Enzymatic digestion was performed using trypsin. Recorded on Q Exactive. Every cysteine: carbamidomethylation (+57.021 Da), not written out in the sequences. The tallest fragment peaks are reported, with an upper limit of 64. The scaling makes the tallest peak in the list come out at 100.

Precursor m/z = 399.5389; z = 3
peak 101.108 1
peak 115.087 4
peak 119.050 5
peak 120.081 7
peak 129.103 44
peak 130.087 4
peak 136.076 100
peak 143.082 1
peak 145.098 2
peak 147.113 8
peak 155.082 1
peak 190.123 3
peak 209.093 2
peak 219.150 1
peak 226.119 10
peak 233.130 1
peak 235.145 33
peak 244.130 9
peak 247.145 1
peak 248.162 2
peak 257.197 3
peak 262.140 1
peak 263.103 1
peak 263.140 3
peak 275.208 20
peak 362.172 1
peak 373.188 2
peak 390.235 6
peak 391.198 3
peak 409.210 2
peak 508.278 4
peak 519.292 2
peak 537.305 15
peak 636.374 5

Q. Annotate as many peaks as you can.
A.
136.076: immonium Y
129.103: y1-H2O
226.119: b3-H2O
244.130: b3
147.113: y1
130.087: y1-NH3
508.278: y4
115.087: a2
248.162: y2
362.172: int PYT
101.108: immonium K
143.082: b2

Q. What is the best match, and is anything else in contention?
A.
#1 AATAMKDPYTK: 0.99

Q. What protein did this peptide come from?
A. Treponemal membrane protein A (HMPREF9195_01440, A0AA87NPU8, Treponema medium), residues 205 to 215.

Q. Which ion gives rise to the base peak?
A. Peak at m/z 136.076, assigned immonium Y: the immonium ion of tyrosine.

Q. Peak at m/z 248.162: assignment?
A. The peak at m/z 248.162 belongs to y2, i.e. the last 2 residues (TK), charge 1+.

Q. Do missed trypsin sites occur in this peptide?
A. 1 (after K6).